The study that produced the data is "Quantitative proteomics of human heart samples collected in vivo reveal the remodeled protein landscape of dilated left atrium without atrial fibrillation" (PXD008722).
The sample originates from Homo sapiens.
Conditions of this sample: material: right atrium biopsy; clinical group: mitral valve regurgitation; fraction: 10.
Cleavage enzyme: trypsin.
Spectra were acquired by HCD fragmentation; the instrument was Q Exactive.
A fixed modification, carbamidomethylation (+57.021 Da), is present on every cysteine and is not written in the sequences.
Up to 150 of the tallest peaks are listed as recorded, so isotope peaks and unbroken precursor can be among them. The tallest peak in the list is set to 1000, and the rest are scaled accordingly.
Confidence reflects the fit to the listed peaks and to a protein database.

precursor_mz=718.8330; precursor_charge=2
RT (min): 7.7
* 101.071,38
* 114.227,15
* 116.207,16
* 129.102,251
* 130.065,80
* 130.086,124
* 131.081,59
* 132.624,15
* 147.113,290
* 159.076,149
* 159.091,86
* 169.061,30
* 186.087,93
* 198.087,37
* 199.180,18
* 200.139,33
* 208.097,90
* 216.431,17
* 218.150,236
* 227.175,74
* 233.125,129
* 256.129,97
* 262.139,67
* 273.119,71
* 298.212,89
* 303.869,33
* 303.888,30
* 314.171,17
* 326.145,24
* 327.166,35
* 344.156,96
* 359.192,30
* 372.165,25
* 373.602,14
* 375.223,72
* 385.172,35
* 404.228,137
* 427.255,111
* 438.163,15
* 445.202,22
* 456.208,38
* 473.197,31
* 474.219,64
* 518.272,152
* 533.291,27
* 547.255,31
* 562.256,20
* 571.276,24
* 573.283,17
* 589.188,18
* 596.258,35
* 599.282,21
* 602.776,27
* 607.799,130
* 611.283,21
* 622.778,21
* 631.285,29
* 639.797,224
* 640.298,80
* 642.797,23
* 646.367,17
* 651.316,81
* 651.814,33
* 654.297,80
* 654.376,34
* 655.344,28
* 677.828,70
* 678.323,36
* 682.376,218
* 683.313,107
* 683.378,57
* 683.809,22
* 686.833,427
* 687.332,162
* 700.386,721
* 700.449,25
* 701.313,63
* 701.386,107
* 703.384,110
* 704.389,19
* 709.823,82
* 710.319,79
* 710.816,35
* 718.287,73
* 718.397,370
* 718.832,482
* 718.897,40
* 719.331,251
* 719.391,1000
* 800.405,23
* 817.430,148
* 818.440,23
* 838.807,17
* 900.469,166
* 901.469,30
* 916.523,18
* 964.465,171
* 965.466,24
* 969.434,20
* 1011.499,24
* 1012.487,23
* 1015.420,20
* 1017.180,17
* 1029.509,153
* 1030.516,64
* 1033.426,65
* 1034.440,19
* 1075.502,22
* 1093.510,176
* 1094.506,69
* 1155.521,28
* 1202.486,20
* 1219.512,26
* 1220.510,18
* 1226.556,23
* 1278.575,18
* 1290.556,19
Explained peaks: 101.071 -> Imm-Q, 129.102 -> y1-H2O, 130.086 -> y1-NH3, 131.081 -> a2, 147.113 -> y1, 159.076 -> b2, 159.091 -> Imm-W, 198.087 -> b3-H2O, 200.139 -> y2-H2O, 218.150 -> y2, 273.119 -> internal SGQ, 326.145 -> b4-H2O, 344.156 -> b4, 372.165 -> internal NWA, 404.228 -> y3, 445.202 -> a5, 473.197 -> b5, 474.219 -> y8-NH3++, 518.272 -> y4, 547.255 -> y9++, 602.776 -> y10-NH3++, 607.799 -> y11-CH4SO++, 611.283 -> y10++, 631.285 -> y11-NH3++, 639.797 -> y11++, 640.298 -> y11++ 13C, 646.367 -> y5, 651.316 -> y12-CH4SO++, 651.814 -> y12-CH4SO++ 13C, 683.313 -> y12++, 683.809 -> y12++ 13C, 686.833 -> prec-CH4SO++, 687.332 -> prec-CH4SO++ 13C, 703.384 -> y6, 704.389 -> y6 13C, 709.823 -> prec-H2O++, 710.319 -> prec-H2O++ 13C, 710.816 -> prec-H2O++ 13C2, 718.832 -> prec++, 719.331 -> prec++ 13C, 800.405 -> y7-NH3, 817.430 -> y7, 818.440 -> y7 13C, 900.469 -> y8-CH4SO, 901.469 -> y8-CH4SO 13C, 964.465 -> y8, 965.466 -> y8 13C, 969.434 -> b10-CH4SO, 1015.420 -> b10-H2O, 1029.509 -> y9-CH4SO, 1030.516 -> y9-CH4SO 13C, 1033.426 -> b10, 1075.502 -> y9-H2O, 1093.510 -> y9, 1094.506 -> y9 13C, 1155.521 -> b11-CH4SO, 1202.486 -> b11-NH3, 1219.512 -> b11, 1220.510 -> b11 13C, 1226.556 -> b12-CH4SO, 1278.575 -> y11, 1290.556 -> b12
Sequences that fit:
1. ASGQEM[Oxidation]NGKNWAK - almost certain, 99%
Chemical formula: C59H93N19O21S
Calculated mass: 1435.6514 Da
Mass error: +0.0 ppm
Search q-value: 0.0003
Organism: Homo sapiens
Measured neutral mass: 1435.651 Da
Residues the ladder does not order: none